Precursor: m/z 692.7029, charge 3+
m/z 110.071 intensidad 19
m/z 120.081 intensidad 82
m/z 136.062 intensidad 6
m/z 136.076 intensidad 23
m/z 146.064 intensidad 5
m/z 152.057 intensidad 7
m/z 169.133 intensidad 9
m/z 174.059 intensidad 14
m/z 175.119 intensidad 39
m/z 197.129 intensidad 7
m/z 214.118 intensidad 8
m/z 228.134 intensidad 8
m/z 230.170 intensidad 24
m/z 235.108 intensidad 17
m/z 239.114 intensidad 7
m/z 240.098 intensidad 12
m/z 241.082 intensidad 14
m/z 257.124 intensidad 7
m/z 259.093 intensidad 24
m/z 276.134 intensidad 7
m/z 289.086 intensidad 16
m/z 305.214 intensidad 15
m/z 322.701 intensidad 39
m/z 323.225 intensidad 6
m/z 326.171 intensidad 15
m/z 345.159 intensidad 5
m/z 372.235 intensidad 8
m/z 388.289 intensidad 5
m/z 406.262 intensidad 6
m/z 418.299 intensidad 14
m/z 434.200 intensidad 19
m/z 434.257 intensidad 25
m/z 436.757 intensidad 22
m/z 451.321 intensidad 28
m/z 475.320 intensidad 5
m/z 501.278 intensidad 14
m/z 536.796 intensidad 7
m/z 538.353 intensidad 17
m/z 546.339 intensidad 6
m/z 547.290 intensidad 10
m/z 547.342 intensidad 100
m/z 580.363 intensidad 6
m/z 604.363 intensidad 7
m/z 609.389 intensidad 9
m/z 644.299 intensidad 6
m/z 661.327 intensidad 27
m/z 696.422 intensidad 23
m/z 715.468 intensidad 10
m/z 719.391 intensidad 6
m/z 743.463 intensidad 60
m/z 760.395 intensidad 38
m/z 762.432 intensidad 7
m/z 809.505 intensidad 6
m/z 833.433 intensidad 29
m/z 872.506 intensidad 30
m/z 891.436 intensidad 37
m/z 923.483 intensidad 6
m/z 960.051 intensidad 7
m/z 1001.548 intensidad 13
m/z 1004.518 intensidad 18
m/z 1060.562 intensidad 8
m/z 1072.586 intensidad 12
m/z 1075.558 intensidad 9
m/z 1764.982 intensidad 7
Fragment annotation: 175.119 y1+; 434.200 y4+; 661.327 y6+; 760.395 y7+; 891.436 y8+; 1004.518 y9+; 1075.558 y10+; 434.257 b1+; 547.342 b2+; 743.463 b4+; 872.506 b5+; 1001.548 b6+; 1072.586 b7+; 644.299 y6-NH3+; 406.262 a1+; 715.468 a4+; 169.133 internal-PV-CO; 197.129 internal-PV; 214.118 internal-VN; 228.134 internal-NL; 241.082 internal-EE-H2O; 259.093 internal-EE; 326.171 internal-PVE; 345.159 internal-MVN; 305.214 cleaved tag
What it could be:
1. (+304.21)-ELPVEEALMVNLGSDR [99%]
Formula: C83[13C]7H151N21[15N]2O30S
Calculated mass: 2075.0893 Da
Precursor error: -1.2 ppm
Share of listed intensity explained: 50%
Backbone bonds with an ion: 11 of 15
Protein match: DENN domain-containing protein 2B (DENND2B, P78524)
Position in protein: 961-976
Protein's organism: Homo sapiens
Observed mass: 2075.087 Da
Order taken from the database: P3-V4, N11-L12, G13-D15
Further peaks fit a co-eluting peptide: (+304.21)-LGEDNINVVEGNEQFISASK(+304.21)/4 at m/z 693.62, with 451.321 y1+; 475.320 b2+; 538.353 y2+; 604.363 b3+; 609.389 y3+; 696.422 y4+; 719.391 b4+; 809.505 y5+; 833.433 b5+; 1060.562 b7+

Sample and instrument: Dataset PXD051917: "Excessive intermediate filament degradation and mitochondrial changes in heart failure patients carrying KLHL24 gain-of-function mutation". The material is from Homo sapiens. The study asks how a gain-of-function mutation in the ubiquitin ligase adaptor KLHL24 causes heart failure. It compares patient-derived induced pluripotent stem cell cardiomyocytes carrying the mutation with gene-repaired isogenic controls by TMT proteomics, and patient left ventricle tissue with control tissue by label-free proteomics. Proteolysis was carried out with trypsin. Instrument: Orbitrap Exploris 480; fragmentation: HCD.